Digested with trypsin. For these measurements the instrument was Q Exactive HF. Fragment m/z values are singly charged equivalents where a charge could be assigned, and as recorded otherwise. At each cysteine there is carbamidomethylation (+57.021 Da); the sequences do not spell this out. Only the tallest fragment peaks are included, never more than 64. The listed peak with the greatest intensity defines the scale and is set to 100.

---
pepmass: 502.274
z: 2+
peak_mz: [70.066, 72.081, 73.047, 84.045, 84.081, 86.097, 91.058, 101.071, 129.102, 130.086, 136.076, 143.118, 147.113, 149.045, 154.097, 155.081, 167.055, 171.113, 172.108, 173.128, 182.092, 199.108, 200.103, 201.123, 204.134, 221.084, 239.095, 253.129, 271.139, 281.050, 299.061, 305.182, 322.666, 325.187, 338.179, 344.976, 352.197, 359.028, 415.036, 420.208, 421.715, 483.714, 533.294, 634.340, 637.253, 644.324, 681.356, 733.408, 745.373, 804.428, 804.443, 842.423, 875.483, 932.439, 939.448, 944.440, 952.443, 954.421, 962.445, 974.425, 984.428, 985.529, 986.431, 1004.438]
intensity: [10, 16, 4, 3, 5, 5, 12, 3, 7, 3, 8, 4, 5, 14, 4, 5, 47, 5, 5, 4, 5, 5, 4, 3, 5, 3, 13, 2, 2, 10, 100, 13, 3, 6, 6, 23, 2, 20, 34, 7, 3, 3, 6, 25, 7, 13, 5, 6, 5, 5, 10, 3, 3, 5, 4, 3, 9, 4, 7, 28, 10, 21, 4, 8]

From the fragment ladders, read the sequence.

The precursor appears at m/z 502.274 with charge 2+; its neutral mass is 1002.533 Da.

The y series goes from the C-terminus, and its starting value is water plus a proton (19.018):
y1 147.113: +128.095 = K
y2 204.134: +57.021 = G
y3 305.182: +101.048 = T
y4 420.208: +115.026 = D
y5 533.294: +113.086 = L/I
y6 634.340: +101.046 = T
y7 733.408: +99.068 = V
y8 804.443: +71.035 = A
y9 875.483: +71.040 = A
Gap between the last y ion and the whole peptide (MH+): 128.06 = Q

Reading the b ions from the N-terminus, with a proton (1.007) as the start:
b2 200.103: +199.096 = possibly A + Q
b3 271.139: +71.036 = A

The matched peptide reads QAAVTLDTGK and has a calculated mass of 1002.535 Da. These steps cannot tell L from I.

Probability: 0.99
Ion assignments:
y1: 147.113
y2: 204.134
y3: 305.182
y4: 420.208
y5: 533.294
y6: 634.340
y7: 733.408
y8: 804.443
y9: 875.483
b2: 200.103
b3: 271.139
y1-H2O: 129.102
y1-NH3: 130.086
b2-H2O: 182.092
b3-H2O: 253.129
b4-H2O: 352.197
b7-H2O: 681.356
a1: 101.071
a2: 172.108
V immonium: 72.081
Q-NH3 immonium: 84.045
K-NH3 immonium: 84.081
L/I immonium: 86.097